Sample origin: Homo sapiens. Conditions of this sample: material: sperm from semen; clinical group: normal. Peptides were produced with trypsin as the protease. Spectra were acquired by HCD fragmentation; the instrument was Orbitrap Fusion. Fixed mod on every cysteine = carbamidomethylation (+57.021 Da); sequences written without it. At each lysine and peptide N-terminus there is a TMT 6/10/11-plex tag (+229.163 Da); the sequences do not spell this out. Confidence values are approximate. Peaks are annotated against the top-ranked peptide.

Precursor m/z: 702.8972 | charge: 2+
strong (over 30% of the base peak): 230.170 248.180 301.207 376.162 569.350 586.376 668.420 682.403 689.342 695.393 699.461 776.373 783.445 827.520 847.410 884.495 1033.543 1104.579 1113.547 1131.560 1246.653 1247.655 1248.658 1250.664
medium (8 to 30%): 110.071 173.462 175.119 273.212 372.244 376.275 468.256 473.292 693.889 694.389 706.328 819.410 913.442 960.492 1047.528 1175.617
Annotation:
175.12,y1
706.33,y5
819.41,y6
1033.54,y8
1104.58,y9
301.21,b1
372.24,b2
473.29,b3
586.38,b4
699.46,b5
827.52,b6
376.16,y2-17
273.21,a1
693.89,precursor-18^2+
230.17,intact tag
694.39,precursor-18^2+ 13C
Best match: AATLIQANW[Dioxidation]R (confidence 0.90)
Mods: dioxidation on W9
Monoisotopic mass: 1403.7724 Da
Precursor error: +5.3 ppm
Intensity explained: 33%
Backbone bonds with an ion: 7 of 9
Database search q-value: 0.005
From protein: IQ domain-containing protein N (IQCN, Q9H0B3)
Species: Homo sapiens
Neutral mass: 1403.780 Da